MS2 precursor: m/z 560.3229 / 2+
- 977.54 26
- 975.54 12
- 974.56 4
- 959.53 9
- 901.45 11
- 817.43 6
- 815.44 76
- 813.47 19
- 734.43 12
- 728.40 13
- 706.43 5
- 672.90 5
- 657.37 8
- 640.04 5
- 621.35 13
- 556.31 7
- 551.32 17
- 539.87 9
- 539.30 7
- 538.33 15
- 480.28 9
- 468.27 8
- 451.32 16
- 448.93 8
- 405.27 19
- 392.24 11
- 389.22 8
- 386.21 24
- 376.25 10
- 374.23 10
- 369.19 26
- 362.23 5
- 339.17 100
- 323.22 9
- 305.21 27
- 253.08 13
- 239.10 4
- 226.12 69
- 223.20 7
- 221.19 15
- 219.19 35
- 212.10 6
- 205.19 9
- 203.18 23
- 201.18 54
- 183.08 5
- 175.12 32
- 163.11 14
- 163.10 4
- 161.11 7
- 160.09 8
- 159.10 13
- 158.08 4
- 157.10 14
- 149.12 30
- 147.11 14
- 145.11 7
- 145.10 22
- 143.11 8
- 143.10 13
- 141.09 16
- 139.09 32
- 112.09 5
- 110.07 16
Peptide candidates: {"[iTRAQ8plex]-SATGLPNR": 0.50, "[iTRAQ8plex]-SATGIPNR": 0.50}
The sequence fits with Ile and with Leu.
Observed mass: 1118.631 Da
Matched peaks (top candidate):
ion	m/z
y1	175.12
y3-NH3	369.19
y3	386.21
b6-H2O	813.47
parent-H2O++	551.32
b4	621.35
y7	728.40
b5	734.43
b1	392.24
y6	657.37
y5	556.31
a5	706.43
immonium R-NH3	112.09

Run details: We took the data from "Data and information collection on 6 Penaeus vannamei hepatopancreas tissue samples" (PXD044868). The specimen is from Penaeus vannamei. Experimental condition: material: hepatopancreas; treatment: white spot syndrome virus infection; time: 12 h post infection. Cleaved with trypsin. Measurements were performed with Q Exactive HF as the instrument.